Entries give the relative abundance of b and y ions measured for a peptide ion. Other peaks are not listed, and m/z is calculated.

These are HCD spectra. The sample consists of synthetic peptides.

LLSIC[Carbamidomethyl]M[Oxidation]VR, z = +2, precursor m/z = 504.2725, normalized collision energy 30
'175.119','10' <y1>; '227.175','37' <b2>; '274.187','3' <y2>; '291.130','3' <y4++>; '314.207','16' <b3>; '347.672','4' <y5++>; '391.188','8' <y6++>; '421.223','8' <y3>; '447.730','16' <y7++>; '581.253','76' <y4>
'694.337','20' <y5>; '781.370','100' <y6>; '894.454','10' <y7>

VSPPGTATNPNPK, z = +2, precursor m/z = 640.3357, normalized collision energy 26
'498.759','3' <y10++>; '547.285','100' <y11++>; '590.801','3' <y12++>; '996.511','4' <y10>; '1093.564','1' <y11>

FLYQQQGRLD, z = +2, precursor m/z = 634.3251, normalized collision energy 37
'134.045','5' <y1>; '247.129','6' <y2>; '261.160','56' <b2>; '403.230','5' <y3>; '424.223','6' <b3>; '460.251','40' <y4>; '552.282','1' <b4>; '588.310','37' <y5>; '680.340','1' <b5>; '716.369','58' <y6>
'844.427','49' <y7>; '1007.490','100' <y8>; '1021.521','1' <b8>; '1120.575','11' <y9>

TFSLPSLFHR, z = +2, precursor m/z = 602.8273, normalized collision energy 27
'175.119','3' <y1>; '249.123','22' <b2>; '312.178','2' <y2>; '336.155','21' <b3>; '378.711','16' <y6++>; '435.253','5' <y7++>; '449.239','2' <b4>; '459.246','3' <y3>; '478.769','6' <y8++>; '552.303','3' <y9++>
'572.330','1' <y4>; '659.362','5' <y5>; '756.415','100' <y6>; '869.499','7' <y7>; '956.531','40' <y8>